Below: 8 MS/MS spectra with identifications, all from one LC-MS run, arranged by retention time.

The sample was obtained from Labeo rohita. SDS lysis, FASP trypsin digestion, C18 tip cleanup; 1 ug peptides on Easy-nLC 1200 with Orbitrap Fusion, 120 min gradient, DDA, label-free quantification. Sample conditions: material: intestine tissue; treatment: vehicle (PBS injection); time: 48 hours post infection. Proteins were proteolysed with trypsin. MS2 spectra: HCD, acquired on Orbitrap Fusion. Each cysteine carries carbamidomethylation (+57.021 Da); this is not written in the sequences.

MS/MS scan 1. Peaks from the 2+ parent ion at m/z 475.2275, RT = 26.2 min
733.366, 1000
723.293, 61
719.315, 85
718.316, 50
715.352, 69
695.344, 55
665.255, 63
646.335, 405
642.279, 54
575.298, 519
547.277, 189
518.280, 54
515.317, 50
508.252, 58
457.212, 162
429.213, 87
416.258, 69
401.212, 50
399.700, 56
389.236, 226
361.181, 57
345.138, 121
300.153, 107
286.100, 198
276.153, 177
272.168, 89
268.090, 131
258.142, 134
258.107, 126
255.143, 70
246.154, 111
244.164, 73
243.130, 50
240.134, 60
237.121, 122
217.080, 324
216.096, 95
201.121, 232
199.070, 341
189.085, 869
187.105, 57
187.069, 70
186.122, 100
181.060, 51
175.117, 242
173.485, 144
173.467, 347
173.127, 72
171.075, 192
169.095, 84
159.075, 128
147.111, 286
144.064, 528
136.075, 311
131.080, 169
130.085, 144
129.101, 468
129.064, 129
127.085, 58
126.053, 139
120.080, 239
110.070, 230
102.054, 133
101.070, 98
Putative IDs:
1) DTSAGELEK (confidence 99%)
Error: +0.5 ppm
Protein: Myosin-11-like isoform X1 (ROHU_015601, A0A498NNZ3)
Precursor neutral mass: 948.440 Da
Identified fragments: {"101.070": "int. AG-CO", "102.054": "imm. E", "129.064": "int. AG", "129.101": "y1-H2O", "130.085": "y1-NH3", "131.080": "int. SA-CO", "147.111": "y1", "159.075": "int. SA", "187.069": "int. GE", "189.085": "a2", "199.070": "b2-H2O", "216.096": "int. SAG", "217.080": "b2", "243.130": "int. EL", "258.107": "int. AGE", "258.142": "y2-H2O", "276.153": "y2", "286.100": "b3-H2O", "300.153": "int. GEL", "345.138": "int. SAGE", "389.236": "y3", "518.280": "y4", "575.298": "y5", "646.335": "y6", "715.352": "y7-H2O", "733.366": "y7"}

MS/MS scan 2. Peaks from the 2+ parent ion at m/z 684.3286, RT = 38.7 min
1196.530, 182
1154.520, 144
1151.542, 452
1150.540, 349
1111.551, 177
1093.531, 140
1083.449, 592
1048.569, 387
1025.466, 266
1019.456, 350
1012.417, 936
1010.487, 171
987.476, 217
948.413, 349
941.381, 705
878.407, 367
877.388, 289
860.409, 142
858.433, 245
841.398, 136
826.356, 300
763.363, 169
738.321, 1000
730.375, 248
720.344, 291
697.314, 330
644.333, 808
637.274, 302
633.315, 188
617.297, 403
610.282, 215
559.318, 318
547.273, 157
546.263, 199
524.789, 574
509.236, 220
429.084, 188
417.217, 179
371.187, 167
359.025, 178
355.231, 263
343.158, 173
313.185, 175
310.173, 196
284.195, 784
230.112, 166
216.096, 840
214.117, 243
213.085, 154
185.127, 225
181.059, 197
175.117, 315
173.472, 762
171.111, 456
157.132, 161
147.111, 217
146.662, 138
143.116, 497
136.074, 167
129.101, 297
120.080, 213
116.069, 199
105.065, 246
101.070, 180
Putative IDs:
1) VNEFGTSGVDQSK (confidence 90%)
Error: +4.5 ppm
Protein: Cleft lip and palate transmembrane 1 (H4Q32_013024, A0ABQ8M0Z4)
Precursor neutral mass: 1366.643 Da
Identified fragments: {"101.070": "imm. Q", "120.080": "imm. F", "129.101": "y1-H2O", "147.111": "y1", "214.117": "b2", "343.158": "b3", "633.315": "y6", "720.344": "y7", "860.409": "y9-H2O", "878.407": "y9", "1154.520": "y11"}
Another precursor seems to contribute: GILAADESTGSM[Oxidation]AK [z=2] - b2 171.111, b3 284.195, b4 355.231, y5 509.236, y6 610.282, y7 697.314, y8 826.356, y9 941.381, y10 1012.417, y11 1083.449, y12 1196.530

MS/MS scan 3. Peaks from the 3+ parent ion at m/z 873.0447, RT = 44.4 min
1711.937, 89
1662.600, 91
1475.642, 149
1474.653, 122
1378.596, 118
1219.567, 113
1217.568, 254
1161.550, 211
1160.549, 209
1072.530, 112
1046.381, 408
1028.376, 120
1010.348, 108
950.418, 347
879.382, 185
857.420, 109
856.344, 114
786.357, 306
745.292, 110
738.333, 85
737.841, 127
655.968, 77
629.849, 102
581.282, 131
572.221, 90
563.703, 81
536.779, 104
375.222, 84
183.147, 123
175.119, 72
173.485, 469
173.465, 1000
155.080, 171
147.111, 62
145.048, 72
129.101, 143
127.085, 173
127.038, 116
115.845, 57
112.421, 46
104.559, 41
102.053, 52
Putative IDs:
1) GGDKEEEDEGPPCGPIACNETVEK (confidence 90%)
Error: +6.4 ppm
Precursor neutral mass: 2616.112 Da
Identified fragments: {"102.053": "imm. E", "129.101": "y1-H2O", "147.111": "y1", "375.222": "y3", "563.703": "b11-NH3(2+)", "572.221": "b11(2+)", "745.292": "b7", "786.357": "y14(2+)", "879.382": "y7", "950.418": "y8", "1028.376": "b10-H2O", "1046.381": "b10", "1160.549": "y10", "1161.550": "y10 isotope", "1217.568": "y11", "1474.653": "y13"}

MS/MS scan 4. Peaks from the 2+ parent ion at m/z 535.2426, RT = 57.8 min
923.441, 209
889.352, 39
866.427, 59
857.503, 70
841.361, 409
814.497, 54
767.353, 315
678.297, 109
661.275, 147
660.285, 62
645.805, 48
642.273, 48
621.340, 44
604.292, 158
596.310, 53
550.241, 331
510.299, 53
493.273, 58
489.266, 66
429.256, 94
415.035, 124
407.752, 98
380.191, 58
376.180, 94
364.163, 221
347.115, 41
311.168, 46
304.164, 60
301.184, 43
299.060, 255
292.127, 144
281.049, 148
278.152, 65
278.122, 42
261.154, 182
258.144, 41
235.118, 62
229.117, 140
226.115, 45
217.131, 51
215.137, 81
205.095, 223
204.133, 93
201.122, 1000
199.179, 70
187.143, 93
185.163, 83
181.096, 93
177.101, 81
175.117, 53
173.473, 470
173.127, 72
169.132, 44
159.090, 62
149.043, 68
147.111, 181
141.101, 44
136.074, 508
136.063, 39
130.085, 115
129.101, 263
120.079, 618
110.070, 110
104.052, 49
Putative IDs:
1) DIYQWCGK (confidence 99%)
Error: +0.7 ppm
Precursor neutral mass: 1068.471 Da
Identified fragments: {"129.101": "y1-H2O", "130.085": "y1-NH3", "136.074": "imm. Y", "147.111": "y1", "159.090": "imm. W", "201.122": "a2", "204.133": "y2", "229.117": "b2", "364.163": "y3", "550.241": "y4", "661.275": "y5-NH3", "678.297": "y5", "841.361": "y6"}
Another precursor seems to contribute: FGVYDIDNK [z=2] - b2 205.095, y2 261.154, b3 304.164, y3 376.180, y4 489.266, y5 604.292, y6 767.353, y8 923.441

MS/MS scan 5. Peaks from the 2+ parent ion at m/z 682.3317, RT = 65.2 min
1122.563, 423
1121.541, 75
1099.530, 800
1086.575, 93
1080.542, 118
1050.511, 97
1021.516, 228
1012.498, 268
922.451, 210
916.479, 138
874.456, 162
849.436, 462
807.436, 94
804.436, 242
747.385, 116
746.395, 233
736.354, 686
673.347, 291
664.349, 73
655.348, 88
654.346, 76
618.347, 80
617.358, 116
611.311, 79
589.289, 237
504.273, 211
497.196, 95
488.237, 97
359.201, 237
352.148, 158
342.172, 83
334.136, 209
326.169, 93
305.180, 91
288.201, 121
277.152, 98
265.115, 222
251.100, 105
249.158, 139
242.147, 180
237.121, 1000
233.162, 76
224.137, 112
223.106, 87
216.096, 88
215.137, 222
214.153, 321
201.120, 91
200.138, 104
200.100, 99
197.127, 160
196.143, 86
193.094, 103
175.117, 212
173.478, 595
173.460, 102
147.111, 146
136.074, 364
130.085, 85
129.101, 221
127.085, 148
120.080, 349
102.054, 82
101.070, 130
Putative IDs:
1) TYSYLFTEPSR (confidence 99%)
Error: +2.4 ppm
Protein: Carboxylic ester hydrolase (ROHU_029359, A0A498LPA0)
Precursor neutral mass: 1362.649 Da
Identified fragments: {"102.054": "imm. E", "120.080": "imm. F", "136.074": "imm. Y", "175.117": "y1", "223.106": "int. YS-CO", "237.121": "a2", "249.158": "int. YL-CO", "251.100": "int. YS", "265.115": "b2", "277.152": "int. YL", "334.136": "b3-H2O", "342.172": "y3-NH3", "352.148": "b3", "359.201": "y3", "488.237": "y4", "497.196": "b4-H2O", "589.289": "y5", "736.354": "y6", "849.436": "y7", "1012.498": "y8", "1099.530": "y9"}
Another precursor seems to contribute: QLTFQEIAQSAK [z=2] - y1 147.111, b2 242.147, y3 305.180, y5 504.273, y6 617.358, y7 746.395, y8 874.456, y9 1021.516, y10 1122.563

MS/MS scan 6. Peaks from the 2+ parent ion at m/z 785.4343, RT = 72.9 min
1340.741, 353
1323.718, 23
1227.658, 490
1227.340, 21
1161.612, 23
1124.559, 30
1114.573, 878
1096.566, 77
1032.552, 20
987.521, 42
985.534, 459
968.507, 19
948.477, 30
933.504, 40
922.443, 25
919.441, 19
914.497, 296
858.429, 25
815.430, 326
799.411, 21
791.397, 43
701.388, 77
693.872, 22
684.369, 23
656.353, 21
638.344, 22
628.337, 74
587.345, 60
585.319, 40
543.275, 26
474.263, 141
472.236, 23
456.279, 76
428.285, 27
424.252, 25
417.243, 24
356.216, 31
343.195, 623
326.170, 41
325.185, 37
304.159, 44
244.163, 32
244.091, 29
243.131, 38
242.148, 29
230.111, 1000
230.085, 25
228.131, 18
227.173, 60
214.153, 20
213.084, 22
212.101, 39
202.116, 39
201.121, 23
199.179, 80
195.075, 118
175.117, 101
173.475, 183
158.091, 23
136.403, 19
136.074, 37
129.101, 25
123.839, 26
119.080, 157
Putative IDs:
1) TQLIEAVNNIGLER (confidence 99%)
Error: +1.2 ppm
Protein: Collagen alpha-6(VI) chain (H4Q32_017381, A0ABQ8LZM1)
Precursor neutral mass: 1568.854 Da
Identified fragments: {"158.091": "y1-NH3", "175.117": "y1", "199.179": "int. LI-CO", "202.116": "a2", "212.101": "b2-H2O", "213.084": "b2-NH3", "214.153": "int. QL-CO", "227.173": "int. LI", "228.131": "int. NI", "230.111": "b2", "242.148": "int. QL", "243.131": "int. IE", "304.159": "y2", "325.185": "b3-H2O", "326.170": "b3-NH3", "343.195": "b3", "356.216": "int. LIE", "417.243": "y3", "428.285": "a4", "456.279": "b4", "474.263": "y4", "585.319": "b5", "587.345": "y5", "638.344": "b6-H2O", "656.353": "b6", "701.388": "y6", "815.430": "y7", "914.497": "y8", "968.507": "y9-NH3", "985.534": "y9", "1096.566": "y10-H2O", "1114.573": "y10", "1227.658": "y11", "1323.718": "y12-NH3", "1340.741": "y12"}

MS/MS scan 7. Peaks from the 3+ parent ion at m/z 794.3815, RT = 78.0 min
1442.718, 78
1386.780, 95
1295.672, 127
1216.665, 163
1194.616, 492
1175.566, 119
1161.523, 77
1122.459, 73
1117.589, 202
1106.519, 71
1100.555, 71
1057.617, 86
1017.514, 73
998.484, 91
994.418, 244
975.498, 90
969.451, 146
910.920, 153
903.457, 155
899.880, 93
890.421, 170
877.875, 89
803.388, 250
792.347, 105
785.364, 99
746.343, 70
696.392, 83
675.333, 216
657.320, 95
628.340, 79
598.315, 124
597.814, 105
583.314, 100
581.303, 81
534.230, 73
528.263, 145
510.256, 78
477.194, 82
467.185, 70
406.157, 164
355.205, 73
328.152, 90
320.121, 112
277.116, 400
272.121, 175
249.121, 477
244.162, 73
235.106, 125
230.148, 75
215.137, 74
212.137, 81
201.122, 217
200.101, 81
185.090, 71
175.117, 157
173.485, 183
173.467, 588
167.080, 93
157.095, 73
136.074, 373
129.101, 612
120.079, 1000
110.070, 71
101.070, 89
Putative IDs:
1) FEEAYGNQFTPCQLLLDHAK (confidence 90%)
Error: +2.9 ppm
Precursor neutral mass: 2380.123 Da
Identified fragments: {"101.070": "imm. Q", "110.070": "imm. H", "120.079": "imm. F", "129.101": "y1-H2O", "136.074": "imm. Y", "201.122": "y2-NH3", "249.121": "a2", "277.116": "b2", "355.205": "y3", "406.157": "b3", "477.194": "b4", "583.314": "y5", "597.814": "y10(2+)", "598.315": "y10(2+) isotope", "696.392": "y6", "1194.616": "y10", "1295.672": "y11", "1442.718": "y12"}

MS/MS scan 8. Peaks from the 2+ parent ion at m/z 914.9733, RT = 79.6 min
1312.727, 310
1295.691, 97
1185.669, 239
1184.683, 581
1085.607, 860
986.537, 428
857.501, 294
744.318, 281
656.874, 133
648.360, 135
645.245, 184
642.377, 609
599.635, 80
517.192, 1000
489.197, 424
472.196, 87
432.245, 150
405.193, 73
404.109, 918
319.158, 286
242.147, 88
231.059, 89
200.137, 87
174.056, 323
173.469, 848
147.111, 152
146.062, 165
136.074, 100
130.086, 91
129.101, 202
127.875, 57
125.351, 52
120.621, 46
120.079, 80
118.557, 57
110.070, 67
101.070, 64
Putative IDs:
1) [Acetyl]-MDDIQVVESKPLIGDK (confidence 99%)
Error: +1.8 ppm
Precursor neutral mass: 1827.932 Da
Identified fragments: {"101.070": "imm. Q", "129.101": "y1-H2O", "130.086": "y1-NH3", "146.062": "a1", "147.111": "y1", "174.056": "b1", "231.059": "int. DD", "242.147": "int. IQ", "319.158": "y3", "404.109": "b3", "432.245": "y4", "472.196": "int. DDIQ", "489.197": "a4", "517.192": "b4", "642.377": "y6", "645.245": "b5", "648.360": "y12-NH3(2+)", "656.874": "y12(2+)", "744.318": "b6", "857.501": "y8", "986.537": "y9", "1085.607": "y10", "1184.683": "y11", "1295.691": "y12-NH3", "1312.727": "y12"}